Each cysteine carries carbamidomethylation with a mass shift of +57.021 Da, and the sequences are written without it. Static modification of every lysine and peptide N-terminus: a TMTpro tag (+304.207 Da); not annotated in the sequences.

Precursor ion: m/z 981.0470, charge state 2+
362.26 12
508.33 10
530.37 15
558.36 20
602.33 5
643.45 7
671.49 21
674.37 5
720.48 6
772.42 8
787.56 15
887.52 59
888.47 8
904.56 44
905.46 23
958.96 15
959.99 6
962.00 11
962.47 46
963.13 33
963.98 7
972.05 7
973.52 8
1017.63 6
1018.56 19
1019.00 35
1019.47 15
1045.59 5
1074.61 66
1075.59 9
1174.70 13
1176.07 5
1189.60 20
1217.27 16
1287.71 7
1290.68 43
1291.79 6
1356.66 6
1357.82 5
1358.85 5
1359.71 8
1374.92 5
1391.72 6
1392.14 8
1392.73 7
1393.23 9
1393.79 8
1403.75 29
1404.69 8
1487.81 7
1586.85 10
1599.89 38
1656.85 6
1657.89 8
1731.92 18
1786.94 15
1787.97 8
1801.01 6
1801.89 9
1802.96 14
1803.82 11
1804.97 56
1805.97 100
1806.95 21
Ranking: {"GPVLTDTGELSLVAER": "99%"}
PTMs: only the fixed ones | Molecular formula: C79[13C]7H146N20[15N]2O29 | Matched intensity: 46% | Protein match: ThiJ/PfpI family protein (KY5_0869, A0A291Q318) | Position in protein: 92-107 | Neutral mass: 1960.079 Da
Identified fragments: 362.26 b1 | 530.37 a3 | 558.36 b3 | 643.45 a4 | 671.49 b4 | 674.37 y6 | 772.42 b5 | 787.56 y7 | 887.52 b6 | 888.47 b6+i | 972.05 parent-H2O²⁺ | 973.52 y9 | 1017.63 a8 | 1045.59 b8 | 1074.61 y10 | 1075.59 y10+i | 1174.70 b9 | 1189.60 y11 | 1287.71 b10 | 1290.68 y12 | 1291.79 y12+i | 1356.66 b11-H2O | 1357.82 b11-H2O+i | 1374.92 b11 | 1403.75 y13 | 1404.69 y13+i | 1487.81 b12 | 1586.85 b13 | 1599.89 y15 | 1657.89 b14 | 1786.94 b15 | 1787.97 b15+i

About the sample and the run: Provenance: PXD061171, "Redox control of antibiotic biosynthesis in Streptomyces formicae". organism=Streptomyces formicae. Sample details: material: whole-cell biomass; medium: SFM agar; time: 5 days growth. Peptides were produced with trypsin as the protease. Spectra were recorded on Orbitrap Eclipse using CID fragmentation. Fragment m/z values are accurate only to about 0.5.